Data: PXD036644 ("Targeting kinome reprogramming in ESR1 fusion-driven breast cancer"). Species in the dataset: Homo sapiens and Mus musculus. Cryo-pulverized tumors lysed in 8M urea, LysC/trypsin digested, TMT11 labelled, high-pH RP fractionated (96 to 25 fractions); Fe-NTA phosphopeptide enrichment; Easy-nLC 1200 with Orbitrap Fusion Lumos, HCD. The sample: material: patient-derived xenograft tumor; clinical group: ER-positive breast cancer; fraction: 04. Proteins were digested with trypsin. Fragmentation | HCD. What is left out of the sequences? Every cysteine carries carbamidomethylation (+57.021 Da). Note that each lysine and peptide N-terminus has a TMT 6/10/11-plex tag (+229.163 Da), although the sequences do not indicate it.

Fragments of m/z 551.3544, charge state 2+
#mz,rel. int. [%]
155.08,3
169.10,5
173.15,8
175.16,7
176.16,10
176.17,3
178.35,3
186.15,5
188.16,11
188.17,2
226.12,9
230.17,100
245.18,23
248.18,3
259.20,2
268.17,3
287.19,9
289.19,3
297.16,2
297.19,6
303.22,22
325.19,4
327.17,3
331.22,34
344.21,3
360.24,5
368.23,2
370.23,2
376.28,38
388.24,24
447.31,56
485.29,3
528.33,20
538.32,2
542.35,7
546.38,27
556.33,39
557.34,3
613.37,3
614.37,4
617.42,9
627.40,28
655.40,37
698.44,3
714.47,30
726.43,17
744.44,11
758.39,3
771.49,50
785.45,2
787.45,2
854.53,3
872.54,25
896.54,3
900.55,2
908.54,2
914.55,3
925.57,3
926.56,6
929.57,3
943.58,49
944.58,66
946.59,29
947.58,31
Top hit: TGPAVAK
Confidence in the match: 99%
Protein match: Treacle protein (TCOF1, Q13428)
Protein's organism: Homo sapiens
Residues the ladder does not order: none
Fragment annotation: 230.17 is cleaved tag | 447.31 is y(2) | 771.49 is y(6) | 556.33 is b(4) | 376.28 is y(1) | 655.40 is b(5) | 331.22 is b(1) | 714.47 is y(5) | 627.40 is a(5) | 546.38 is y(3) | 388.24 is b(2) | 303.22 is a(1) | 528.33 is a(4) | 726.43 is b(6) | 617.42 is y(4) | 226.12 is internal GPA | 542.35 is precursor-H2O^2 | 360.24 is a(2) | 169.10 is internal PA | 325.19 is internal GPAV | 155.08 is internal GP | 268.17 is internal PAV | 698.44 is a(6) | 485.29 is b(3) | 370.23 is b(2)-H2O | 538.32 is b(4)-H2O